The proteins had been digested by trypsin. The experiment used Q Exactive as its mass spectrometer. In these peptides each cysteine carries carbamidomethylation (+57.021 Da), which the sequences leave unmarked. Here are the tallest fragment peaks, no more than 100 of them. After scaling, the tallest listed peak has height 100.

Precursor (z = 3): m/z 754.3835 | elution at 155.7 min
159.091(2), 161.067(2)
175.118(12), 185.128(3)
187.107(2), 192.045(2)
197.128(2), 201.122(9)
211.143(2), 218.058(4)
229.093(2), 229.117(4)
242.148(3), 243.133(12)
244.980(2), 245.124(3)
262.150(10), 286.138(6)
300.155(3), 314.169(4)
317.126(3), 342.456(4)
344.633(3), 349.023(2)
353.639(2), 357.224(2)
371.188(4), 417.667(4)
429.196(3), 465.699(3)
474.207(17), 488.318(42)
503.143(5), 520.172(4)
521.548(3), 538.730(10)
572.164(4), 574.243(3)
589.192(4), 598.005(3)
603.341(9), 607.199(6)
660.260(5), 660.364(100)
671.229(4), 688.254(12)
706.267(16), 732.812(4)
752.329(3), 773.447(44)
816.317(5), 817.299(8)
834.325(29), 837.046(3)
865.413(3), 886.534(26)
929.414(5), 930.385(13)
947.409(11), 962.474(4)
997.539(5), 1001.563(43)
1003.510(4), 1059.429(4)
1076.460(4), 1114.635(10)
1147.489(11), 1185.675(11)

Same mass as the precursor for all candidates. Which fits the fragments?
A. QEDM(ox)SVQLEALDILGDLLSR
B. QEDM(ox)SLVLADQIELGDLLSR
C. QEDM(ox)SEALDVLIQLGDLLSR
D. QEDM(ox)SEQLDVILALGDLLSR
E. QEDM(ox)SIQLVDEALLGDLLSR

The answer is A.

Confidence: firm, 99%
Peak identities: 175.118 = y1; 185.128 = internal AL; 187.107 = internal SV; 201.122 = internal LS; 229.117 = internal LD; 242.148 = internal QL; 243.133 = internal LE; 245.124 = y2-NH3; 262.150 = y2; 286.138 = internal LGD; 300.155 = internal ALD; 314.169 = internal LEA; 357.224 = y3-H2O; 371.188 = internal QLE; 429.196 = internal EALD; 488.318 = y4; 503.143 = b4-NH3; 520.172 = b4; 589.192 = b5-H2O; 603.341 = y5; 607.199 = b5; 660.364 = y6; 688.254 = b6-H2O; 706.267 = b6; 773.447 = y7; 816.317 = b7-H2O; 817.299 = b7-NH3; 834.325 = b7; 886.534 = y8; 930.385 = b8-NH3; 947.409 = b8; 1001.563 = y9; 1059.429 = b9-NH3; 1076.460 = b9; 1114.635 = y10; 1147.489 = b10; 1185.675 = y11